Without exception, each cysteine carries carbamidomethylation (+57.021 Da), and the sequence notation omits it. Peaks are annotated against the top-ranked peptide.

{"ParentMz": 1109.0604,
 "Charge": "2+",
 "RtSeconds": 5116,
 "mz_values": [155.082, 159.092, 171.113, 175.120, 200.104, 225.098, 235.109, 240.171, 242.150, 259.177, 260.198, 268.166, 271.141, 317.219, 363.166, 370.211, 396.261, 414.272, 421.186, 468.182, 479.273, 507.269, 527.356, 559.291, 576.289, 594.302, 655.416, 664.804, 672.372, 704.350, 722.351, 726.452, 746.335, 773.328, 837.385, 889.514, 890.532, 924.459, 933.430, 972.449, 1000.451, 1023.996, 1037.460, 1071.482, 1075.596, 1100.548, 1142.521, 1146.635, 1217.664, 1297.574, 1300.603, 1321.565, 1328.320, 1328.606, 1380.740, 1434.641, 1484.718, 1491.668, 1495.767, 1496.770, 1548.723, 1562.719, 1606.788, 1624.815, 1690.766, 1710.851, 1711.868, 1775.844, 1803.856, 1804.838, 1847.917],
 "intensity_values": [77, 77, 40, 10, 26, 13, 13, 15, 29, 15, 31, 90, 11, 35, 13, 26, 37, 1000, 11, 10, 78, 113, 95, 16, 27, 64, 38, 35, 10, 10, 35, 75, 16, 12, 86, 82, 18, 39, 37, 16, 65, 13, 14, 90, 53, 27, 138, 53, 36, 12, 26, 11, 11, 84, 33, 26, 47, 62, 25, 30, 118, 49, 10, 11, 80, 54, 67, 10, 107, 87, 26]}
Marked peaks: 260.20 -> y(2) | 317.22 -> y(3) | 414.27 -> y(4) | 527.36 -> y(5) | 655.42 -> y(6) | 726.45 -> y(7) | 889.51 -> y(8) | 1075.60 -> y(9) | 1146.64 -> y(10) | 1217.66 -> y(11) | 1380.74 -> y(12) | 1495.77 -> y(13) | 1710.85 -> y(15) | 1847.92 -> y(16) | 924.46 -> y(16)^2 | 1024.00 -> y(18)^2 | 171.11 -> b(2) | 242.15 -> b(3) | 370.21 -> b(4) | 507.27 -> b(5) | 594.30 -> b(6) | 722.35 -> b(7) | 837.39 -> b(8) | 1000.45 -> b(9) | 1071.48 -> b(10) | 1142.52 -> b(11) | 1328.61 -> b(12) | 664.80 -> b(12)^2 | 1491.67 -> b(13) | 746.34 -> b(13)^2 | 1562.72 -> b(14) | 1690.77 -> b(15) | 1803.86 -> b(16) | 396.26 -> y(4)-18 | 1606.79 -> y(14)-17 | 576.29 -> b(6)-18 | 704.35 -> b(7)-18 | 479.27 -> a(5) | 972.45 -> a(9) | 1300.60 -> a(12) | 1775.84 -> a(16) | 1100.55 -> precursor-17^2 | 155.08 -> PG internal | 200.10 -> AQ internal | 225.10 -> HS internal | 235.11 -> YA internal | 268.17 -> IPG internal | 271.14 -> AAQ internal | 363.17 -> YAQ internal | 421.19 -> AWY internal | 468.18 -> HSQD internal | 159.09 -> imm(W) | 1496.77 -> y(13)+i | 1711.87 -> y(15)+i
Putative IDs:
#1 VAAQHSQDYAAWYAQIPGLK	99%
Modifications: none; Chemical formula: C102H149N27O29; Precursor error: +2.2 ppm; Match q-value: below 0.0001; Organism: Paracoccus denitrificans; Order not shown by the fragments: V1-A2, L19-K20

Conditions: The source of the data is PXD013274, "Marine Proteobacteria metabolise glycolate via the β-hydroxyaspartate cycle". The sample was taken from Paracoccus denitrificans PD1222. Enzyme: trypsin. Instrument | Q Exactive.